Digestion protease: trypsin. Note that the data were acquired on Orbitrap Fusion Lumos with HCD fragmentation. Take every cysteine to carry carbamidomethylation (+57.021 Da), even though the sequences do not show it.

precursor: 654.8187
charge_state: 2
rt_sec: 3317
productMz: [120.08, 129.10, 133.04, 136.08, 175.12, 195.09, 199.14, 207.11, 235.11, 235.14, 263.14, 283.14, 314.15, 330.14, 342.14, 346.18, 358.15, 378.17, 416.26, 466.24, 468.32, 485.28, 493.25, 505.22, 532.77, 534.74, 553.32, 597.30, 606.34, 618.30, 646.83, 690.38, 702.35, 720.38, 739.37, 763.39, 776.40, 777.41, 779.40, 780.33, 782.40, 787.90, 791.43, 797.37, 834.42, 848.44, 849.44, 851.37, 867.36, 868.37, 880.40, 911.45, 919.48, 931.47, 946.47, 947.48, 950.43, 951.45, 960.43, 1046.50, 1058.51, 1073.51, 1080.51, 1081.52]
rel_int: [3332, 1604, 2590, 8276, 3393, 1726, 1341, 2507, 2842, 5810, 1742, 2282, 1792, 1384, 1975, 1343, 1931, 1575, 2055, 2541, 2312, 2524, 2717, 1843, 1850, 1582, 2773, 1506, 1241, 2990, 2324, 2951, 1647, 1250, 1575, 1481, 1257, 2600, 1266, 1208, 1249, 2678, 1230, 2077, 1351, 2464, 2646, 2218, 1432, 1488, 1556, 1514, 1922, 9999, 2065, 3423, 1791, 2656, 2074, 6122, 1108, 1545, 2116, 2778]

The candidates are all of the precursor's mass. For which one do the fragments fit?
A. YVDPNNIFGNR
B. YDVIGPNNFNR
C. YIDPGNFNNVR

The answer is YVDPNNIFGNR, option A. The matched b and y ions number 11 for A, 4 for B and 2 for C.

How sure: secure, 99%
Assigned peaks: 120.08 = Imm-F | 136.08 = Imm-Y | 175.12 = y1 | 235.14 = a2 | 263.14 = b2 | 346.18 = y3 | 378.17 = b3 | 466.24 = y8++ | 493.25 = y4 | 606.34 = y5 | 720.38 = y6 | 834.42 = y7 | 931.47 = y8 | 1046.50 = y9